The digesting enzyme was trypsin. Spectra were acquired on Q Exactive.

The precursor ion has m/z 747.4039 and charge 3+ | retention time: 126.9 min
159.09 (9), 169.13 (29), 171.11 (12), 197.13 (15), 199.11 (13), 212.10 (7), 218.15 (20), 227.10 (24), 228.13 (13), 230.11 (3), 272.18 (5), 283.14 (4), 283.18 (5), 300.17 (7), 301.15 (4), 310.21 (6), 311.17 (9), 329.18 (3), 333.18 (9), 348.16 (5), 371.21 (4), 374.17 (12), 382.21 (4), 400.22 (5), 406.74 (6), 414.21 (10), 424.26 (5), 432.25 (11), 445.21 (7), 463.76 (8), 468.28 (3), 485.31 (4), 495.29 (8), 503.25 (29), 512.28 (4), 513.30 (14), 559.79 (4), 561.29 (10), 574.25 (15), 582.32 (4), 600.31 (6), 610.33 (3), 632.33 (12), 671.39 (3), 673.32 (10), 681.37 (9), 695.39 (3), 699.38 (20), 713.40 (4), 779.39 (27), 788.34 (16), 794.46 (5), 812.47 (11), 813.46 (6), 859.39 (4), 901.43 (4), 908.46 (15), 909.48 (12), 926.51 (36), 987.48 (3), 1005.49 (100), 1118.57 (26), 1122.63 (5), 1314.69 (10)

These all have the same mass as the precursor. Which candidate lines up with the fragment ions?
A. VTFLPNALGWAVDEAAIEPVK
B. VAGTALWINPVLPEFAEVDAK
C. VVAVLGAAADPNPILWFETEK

The answer is VAGTALWINPVLPEFAEVDAK, option B. Series b and y, matched ions: 0 for A, 20 for B and 0 for C.

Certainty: 0.99
Matched peaks:
y2 218.15
y3 333.18
y4 432.25
y5 561.29
y6 632.33
y7 779.39
y9 1005.49
y9(2+) 503.25
y10 1118.57
y10(2+) 559.79
y12 1314.69
b2 171.11
b3 228.13
b4 329.18
b5 400.22
b6 513.30
b7 699.38
b8 812.47
b9 926.51
b11 1122.63
y9-18 987.48
y11-18(2+) 600.31
b4-18 311.17
b5-18 382.21
b6-18 495.29
b7-18 681.37
b8-18 794.46
b9-17 909.48
a6 485.31
a7 671.39
internal PV-28 169.13
internal PV 197.13
internal PE-28 199.11
internal NP 212.10
internal PE 227.10
internal AGT 230.11
internal LW-28 272.18
internal LW 300.17
internal AGTA 301.15
internal PVL 310.21
internal EFA 348.16
internal ALW 371.21
internal PEF 374.17
internal WIN 414.21
internal INPV 424.26
internal PEFA 445.21
internal PEFAE 574.25
internal PEFAEV 673.32
immonium W 159.09